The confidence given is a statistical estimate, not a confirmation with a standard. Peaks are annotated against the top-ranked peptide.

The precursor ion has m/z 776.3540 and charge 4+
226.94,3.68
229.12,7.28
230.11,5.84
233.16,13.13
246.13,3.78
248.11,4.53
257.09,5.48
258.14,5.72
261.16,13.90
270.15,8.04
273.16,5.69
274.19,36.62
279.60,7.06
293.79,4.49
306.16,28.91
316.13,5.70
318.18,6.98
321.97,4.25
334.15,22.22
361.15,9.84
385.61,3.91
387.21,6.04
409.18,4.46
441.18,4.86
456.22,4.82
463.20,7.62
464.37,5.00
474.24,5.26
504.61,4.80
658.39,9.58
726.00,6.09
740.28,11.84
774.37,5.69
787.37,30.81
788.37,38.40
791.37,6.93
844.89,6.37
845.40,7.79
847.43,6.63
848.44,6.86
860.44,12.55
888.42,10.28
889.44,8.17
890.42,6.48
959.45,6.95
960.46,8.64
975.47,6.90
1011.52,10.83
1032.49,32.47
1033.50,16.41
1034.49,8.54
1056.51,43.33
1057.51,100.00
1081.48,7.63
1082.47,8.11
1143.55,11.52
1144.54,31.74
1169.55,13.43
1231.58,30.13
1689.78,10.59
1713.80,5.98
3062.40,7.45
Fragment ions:
ion	m/z
y4^2	273.16
y5 +L	658.39
y6^2 +D	387.21
y7 +S	860.44
y8 +D	975.47
y9 +G	1032.49
y10 +H	1169.55
y15^2	844.89
b2 +FW	334.15
b3 +E	463.20
y14-18^2	787.37
a2	306.16
internal-HGVD	409.18
Interpretation: FWEVISDEHGVDPTGTYHGDSDLQLER
ID confidence: good, 90%
Alternatives: n/a
Modifications: none; Chemical formula: C136H196N36O48; Calculated mass: 3101.4003 Da; Precursor mass error: -4.3 ppm; Matched intensity: 24%; Bonds covered: 10 of 26; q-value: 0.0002; Protein: Tubulin beta chain (RRG08_018815, A0AAE1DL63); Location: 20-46; Species: Elysia crispata

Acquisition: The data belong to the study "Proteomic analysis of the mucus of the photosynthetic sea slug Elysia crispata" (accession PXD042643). The sample material stems from Elysia crispata. The sample: material: mucus; time: adult. The proteins were cleaved with trypsin. Spectra were acquired by HCD fragmentation; the instrument was Q Exactive.